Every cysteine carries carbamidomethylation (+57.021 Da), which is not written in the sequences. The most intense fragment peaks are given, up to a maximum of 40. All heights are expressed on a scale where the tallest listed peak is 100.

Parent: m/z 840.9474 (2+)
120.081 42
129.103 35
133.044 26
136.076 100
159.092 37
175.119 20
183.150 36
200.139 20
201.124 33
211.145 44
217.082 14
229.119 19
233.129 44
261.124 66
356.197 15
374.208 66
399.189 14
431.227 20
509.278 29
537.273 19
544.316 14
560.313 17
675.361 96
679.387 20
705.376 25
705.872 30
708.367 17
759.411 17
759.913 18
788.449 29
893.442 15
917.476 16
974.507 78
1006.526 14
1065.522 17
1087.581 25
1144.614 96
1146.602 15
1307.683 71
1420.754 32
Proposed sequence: YPLYGLGEIPQGFAR
Probability correct: 0.99
Theoretical neutral mass: 1679.8671 Da; Cleavages seen: 8 of 14; From protein: Rab GDP dissociation inhibitor (NEMVEDRAFT_v1g163393, A7RW44); Protein positions: 229-243; Protein's organism: Nematostella vectensis; Neutral mass: 1679.880 Da; Cleavage: one end was not made by the enzyme
Marked peaks: 136.076 [Y immonium], 1144.614 [y11+], 675.361 [y6+], 974.507 [y9+], 1307.683 [y12+], 261.124 [b2+], 374.208 [b3+], 211.145 [int PL], 233.129 [a2+], 120.081 [F immonium], 183.150 [int PL-CO], 1420.754 [y13+], 788.449 [y7+], 509.278 [a4+], 175.119 [y1+], 431.227 [int PLYG], 537.273 [b4+], 759.913 [y14++ isotope], 759.411 [y14++], 893.442 [b8+], 356.197 [b3-H2O+], 544.316 [int PLYGL], 1006.526 [b9+]

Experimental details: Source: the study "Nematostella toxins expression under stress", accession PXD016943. Sample organism: Nematostella vectensis. Sample conditions: material: whole polyps (3 females pooled); strain: North Carolina population; treatment: control (20 °C, normal conditions). The protease here was trypsin. Fragment spectra were generated by HCD and measured on Q Exactive.